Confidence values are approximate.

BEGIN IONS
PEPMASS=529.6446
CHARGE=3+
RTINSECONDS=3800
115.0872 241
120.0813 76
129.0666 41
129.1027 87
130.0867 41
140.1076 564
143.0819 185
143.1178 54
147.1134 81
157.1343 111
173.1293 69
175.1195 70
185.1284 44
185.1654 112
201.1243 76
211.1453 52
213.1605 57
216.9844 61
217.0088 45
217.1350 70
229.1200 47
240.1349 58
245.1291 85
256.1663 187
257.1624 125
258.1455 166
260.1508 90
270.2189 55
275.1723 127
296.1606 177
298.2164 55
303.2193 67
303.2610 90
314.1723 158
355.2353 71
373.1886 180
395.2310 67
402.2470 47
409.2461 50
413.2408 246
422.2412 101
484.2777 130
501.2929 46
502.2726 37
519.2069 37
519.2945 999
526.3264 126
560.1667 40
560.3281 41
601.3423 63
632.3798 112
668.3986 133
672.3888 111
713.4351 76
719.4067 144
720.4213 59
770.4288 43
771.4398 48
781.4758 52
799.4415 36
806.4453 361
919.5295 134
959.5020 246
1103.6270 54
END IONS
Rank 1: AAIVEK(prop)LSSLPFQK [0.90]
PTMs: propionylation on K6 | Formula: C74H123N17O21 | Calculated mass: 1585.9079 Da | Backbone bonds with an ion: 12 of 13 | Protein match: Nuclear transport factor 2 (NUTF2, P61970) | Measured neutral mass: 1585.912 Da | Residues the ladder does not order: none
Ions assigned: a2 = 115.09, immonium F = 120.08, y1-H2O = 129.10, y1-NH3 = 130.09, b2 = 143.08, y1 = 147.11, int. AI-CO = 157.13, int. LS-CO = 173.13, int. AI = 185.13, int. IV-CO = 185.17, int. LS = 201.12, int. LP = 211.15, int. IV = 213.16, int. PF-CO = 217.14, int. VE = 229.12, int. PF = 245.13, b3 = 256.17, y2-H2O = 257.16, y2-NH3 = 258.15, y4^2+ = 260.15, y2 = 275.17, int. EK(prop)-H2O = 296.16, int. EK(prop) = 314.17, b4 = 355.24, int. PFQ = 373.19, int. VEK(prop)-H2O = 395.23, int. VEK(prop) = 413.24, y3 = 422.24, b5 = 484.28, y4-NH3 = 502.27, y4 = 519.29, int. IVEK(prop) = 526.33, y5 = 632.38, b6 = 668.40, y6 = 719.41, y7 = 806.45, y8 = 919.53

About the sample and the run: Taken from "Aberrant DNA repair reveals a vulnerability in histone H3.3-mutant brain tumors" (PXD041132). The specimen is from Homo sapiens. Recorded for this sample: strain: U2OS; material: cells (histone gel bands from total extract). Digestion of the proteins employed trypsin. Spectra were acquired by HCD fragmentation; the instrument was Q Exactive HF.